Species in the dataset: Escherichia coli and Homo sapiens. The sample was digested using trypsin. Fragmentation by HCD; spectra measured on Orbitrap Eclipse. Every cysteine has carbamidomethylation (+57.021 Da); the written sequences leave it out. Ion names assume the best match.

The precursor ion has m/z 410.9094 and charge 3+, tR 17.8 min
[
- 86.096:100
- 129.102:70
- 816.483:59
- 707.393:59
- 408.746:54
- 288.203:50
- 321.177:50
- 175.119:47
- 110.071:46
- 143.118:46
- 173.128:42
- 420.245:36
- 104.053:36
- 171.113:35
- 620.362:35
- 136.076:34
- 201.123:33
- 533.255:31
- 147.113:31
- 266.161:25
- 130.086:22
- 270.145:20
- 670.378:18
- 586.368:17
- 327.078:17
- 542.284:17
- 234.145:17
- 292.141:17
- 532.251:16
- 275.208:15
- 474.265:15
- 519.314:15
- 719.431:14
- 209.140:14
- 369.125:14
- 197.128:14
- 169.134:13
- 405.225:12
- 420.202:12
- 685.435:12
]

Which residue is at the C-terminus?
Lysine (K)

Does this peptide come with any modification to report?
No.

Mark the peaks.
147.113  y1
275.208  y2
719.431  y6
816.483  y7
408.746  y7++
474.265  y8++
171.113  b2
129.102  y1-H2O
130.086  y1-NH3
143.118  a2
292.141  int(PGH)
405.225  int(PGHI)
542.284  int(PGHIH)
670.378  int(PGHIHK)
86.096  imm(L/I)
104.053  imm(M)
110.071  imm(H)

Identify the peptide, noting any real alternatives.
IGIMPGHIHKK
How sure: very high, 99%

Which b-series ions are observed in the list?
b2.

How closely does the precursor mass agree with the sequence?
Theory gives m/z 410.9095; the error is then -0.3 ppm.

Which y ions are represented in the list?
y1, y2, y6, y7 and y8.

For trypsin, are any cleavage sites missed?
1, located after K10.